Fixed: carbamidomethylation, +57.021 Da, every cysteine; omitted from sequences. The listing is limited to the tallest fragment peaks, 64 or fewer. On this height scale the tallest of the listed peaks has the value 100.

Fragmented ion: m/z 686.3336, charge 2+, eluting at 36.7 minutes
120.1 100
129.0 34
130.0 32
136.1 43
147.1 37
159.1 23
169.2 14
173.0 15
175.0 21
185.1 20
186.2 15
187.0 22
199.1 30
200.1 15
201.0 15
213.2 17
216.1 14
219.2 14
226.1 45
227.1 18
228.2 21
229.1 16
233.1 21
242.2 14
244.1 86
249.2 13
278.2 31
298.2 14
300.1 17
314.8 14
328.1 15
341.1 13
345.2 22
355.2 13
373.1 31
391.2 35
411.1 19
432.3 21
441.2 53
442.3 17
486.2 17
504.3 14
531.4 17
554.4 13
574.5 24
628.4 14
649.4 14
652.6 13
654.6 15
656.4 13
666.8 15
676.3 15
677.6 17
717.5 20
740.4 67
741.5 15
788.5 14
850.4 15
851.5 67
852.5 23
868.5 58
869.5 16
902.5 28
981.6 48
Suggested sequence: ENFIQGELYMK
Confidence: secure, 99%
Modifications: none
Calculated mass: 1370.6540 Da
Mass error: -1.0 ppm
Cleavages seen: 8 of 10
Protein match: FKBP-type peptidyl-prolyl cis-trans isomerase FkpA (fkpA, P57599)
Protein positions: 112-122
Observed mass: 1370.653 Da
Peak identities: 147.1 y1 | 278.2 y2 | 441.2 y3 | 554.4 y4 | 740.4 y6 | 868.5 y7 | 981.6 y8 | 244.1 b2 | 391.2 b3 | 504.3 b4 | 129.0 y1-18 | 850.4 y7-18 | 226.1 b2-18 | 373.1 b3-18 | 486.2 b4-18 | 216.1 a2 | 677.6 precursor-18^2+ | 120.1 F immonium | 136.1 Y immonium | 442.3 y3 M+1 | 741.5 y6 M+1 | 869.5 y7 M+1

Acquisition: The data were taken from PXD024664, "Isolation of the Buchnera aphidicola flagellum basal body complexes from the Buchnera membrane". The sample material stems from Buchnera aphidicola str. APS (Acyrthosiphon pisum). Conditions of this sample: strain: APS (symbiont of Acyrthosiphon pisum); material: Buchnera cells isolated from pea aphids; host: Acyrthosiphon pisum line LSR1, 4th instar. Proteins were digested with trypsin. Instrument | Orbitrap Fusion. Fragment masses are of low resolution, good to about 0.5 m/z.